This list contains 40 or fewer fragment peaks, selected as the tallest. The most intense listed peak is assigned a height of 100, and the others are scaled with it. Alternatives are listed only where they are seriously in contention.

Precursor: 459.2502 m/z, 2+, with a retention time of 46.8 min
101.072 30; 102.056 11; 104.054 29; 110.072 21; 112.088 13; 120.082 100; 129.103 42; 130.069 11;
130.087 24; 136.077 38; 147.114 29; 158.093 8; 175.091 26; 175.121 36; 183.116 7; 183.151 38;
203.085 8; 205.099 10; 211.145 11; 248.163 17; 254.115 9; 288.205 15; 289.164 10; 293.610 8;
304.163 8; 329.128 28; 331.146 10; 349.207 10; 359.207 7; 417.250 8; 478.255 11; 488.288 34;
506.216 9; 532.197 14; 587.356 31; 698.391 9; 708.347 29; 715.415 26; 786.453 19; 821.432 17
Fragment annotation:
101.072: imm(Q)
102.056: imm(E)
104.054: imm(M)
112.088: imm(R-NH3)
158.093: y1-NH3
175.091: a2
175.121: y1
203.085: b2
304.163: y2
331.146: b3
349.207: y6-H2O++
417.250: y3
488.288: y4
587.356: y5
698.391: y6-NH3
715.415: y6
786.453: y7
Interpretation: MAQVAIER 99%
Mods: none; Elemental formula: C38H68N12O12S; Theoretical neutral mass: 916.4800 Da; Backbone bonds with an ion: 7 of 7; Order taken from the database: none

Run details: The origin of the sample is Bombyx mori. Conditions of this sample: material: whole animal; time: egg, freshly laid (white); stage: egg. Digestion was done with trypsin. Spectra were recorded on Orbitrap Exploris 480 using HCD fragmentation.